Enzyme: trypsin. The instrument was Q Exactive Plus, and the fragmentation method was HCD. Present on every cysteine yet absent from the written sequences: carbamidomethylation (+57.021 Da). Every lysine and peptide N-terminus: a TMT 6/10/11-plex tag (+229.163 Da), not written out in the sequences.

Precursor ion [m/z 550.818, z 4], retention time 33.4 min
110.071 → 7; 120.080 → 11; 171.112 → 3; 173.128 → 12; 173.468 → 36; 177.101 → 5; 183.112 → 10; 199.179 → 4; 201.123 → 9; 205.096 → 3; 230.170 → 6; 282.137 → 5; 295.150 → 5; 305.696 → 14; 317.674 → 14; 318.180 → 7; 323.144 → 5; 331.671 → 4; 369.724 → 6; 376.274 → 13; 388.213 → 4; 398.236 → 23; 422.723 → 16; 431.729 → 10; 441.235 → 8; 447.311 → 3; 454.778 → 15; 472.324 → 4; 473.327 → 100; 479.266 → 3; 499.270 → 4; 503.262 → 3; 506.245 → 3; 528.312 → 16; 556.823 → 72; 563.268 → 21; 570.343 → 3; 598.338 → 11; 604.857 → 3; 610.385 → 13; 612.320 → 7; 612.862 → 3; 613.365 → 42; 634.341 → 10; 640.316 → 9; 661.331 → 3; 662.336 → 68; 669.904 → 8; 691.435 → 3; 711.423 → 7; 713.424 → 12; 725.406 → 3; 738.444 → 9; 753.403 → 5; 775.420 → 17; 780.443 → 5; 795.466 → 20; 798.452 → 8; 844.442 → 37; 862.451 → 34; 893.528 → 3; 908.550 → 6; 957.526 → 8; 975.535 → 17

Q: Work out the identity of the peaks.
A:
376.274,y1
473.327,y2
610.385,y3
305.696,y3++
738.444,y5
369.724,y5++
795.466,y6
398.236,y6++
908.550,y7
454.778,y7++
528.312,y8++
556.823,y9++
613.365,y10++
669.904,y11++
713.424,y12++
506.245,b2
563.268,b3
662.336,b4
775.420,b5
862.451,b6
975.535,b7
604.857,y10-NH3++
499.270,b3-CH4SO
598.338,b4-CH4SO
711.423,b5-CH4SO
798.452,b6-CH4SO
844.442,b6-H2O
957.526,b7-H2O
634.341,a4
171.112,internal-IG
173.128,internal-IS-CO
177.101,internal-GF-CO
183.112,internal-IS-H2O
201.123,internal-IS
205.096,internal-GF
318.180,internal-IGF
323.144,internal-GGAH
110.071,imm(H)
120.080,imm(F)
230.170,cleaved tag

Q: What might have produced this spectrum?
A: M(+15.99)EGVISIIGFLGGAHPK
Conf.: 0.99

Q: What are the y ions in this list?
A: y1, y2, y3, y5, y6, y7, y8, y9, y10, y11 and y12.

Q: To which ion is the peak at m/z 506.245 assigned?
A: m/z 506.245 corresponds to b2, i.e. the first 2 residues (ME), charge 1+.

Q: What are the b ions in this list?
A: b2, b3, b4, b5, b6 and b7.

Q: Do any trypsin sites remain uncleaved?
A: No.